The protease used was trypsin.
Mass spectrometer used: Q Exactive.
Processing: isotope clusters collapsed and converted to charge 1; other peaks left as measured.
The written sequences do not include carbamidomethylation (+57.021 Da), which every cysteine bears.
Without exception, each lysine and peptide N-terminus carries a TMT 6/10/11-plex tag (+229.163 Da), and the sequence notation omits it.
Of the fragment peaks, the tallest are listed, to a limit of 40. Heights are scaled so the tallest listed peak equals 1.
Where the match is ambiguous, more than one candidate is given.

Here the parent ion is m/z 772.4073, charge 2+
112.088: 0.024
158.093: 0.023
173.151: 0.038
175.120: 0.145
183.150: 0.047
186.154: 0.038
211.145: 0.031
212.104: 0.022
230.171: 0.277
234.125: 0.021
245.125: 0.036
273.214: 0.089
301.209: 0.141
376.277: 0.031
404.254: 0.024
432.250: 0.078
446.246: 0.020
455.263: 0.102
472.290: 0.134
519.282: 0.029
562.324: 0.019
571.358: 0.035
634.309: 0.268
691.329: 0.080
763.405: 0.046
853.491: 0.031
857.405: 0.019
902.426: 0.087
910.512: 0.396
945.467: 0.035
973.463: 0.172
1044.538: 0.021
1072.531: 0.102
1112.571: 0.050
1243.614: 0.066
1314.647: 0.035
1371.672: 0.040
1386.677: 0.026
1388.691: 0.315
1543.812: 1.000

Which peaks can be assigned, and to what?
y1 at 175.12, y4 at 472.29, y5 at 571.36, y8 at 853.49, y9 at 910.51, y11 at 1112.57, y12 at 1243.61, b1 at 301.21, b2 at 432.25, b3 at 519.28, b4 at 634.31, b5 at 691.33, b7 at 902.43, b8 at 973.46, b9 at 1072.53, y1-NH3 at 158.09, y2-NH3 at 245.13, y4-NH3 at 455.26, a1 at 273.21, a2 at 404.25, a8 at 945.47, a9 at 1044.54, precursor-H2O++ at 763.41, precursor at 1543.81, int(PL-CO) at 183.15, int(PL) at 211.15, int(PN) at 212.10, Imm-R-NH3 at 112.09, whole tag at 230.17

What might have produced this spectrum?
AMSDGPNAVPLSR
Estimated confidence: 0.99

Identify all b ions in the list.
b1, b2, b3, b4, b5, b7, b8 and b9.

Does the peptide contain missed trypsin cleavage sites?
Missed cleavages: none.

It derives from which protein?
2-dehydro-3-deoxyphosphooctonate aldolase (kdsA, Q0KCE4), residues 246 to 258.

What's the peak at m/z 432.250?
The annotation at m/z 432.250 is b2, which stands for the first 2 residues (AM), charge 1+.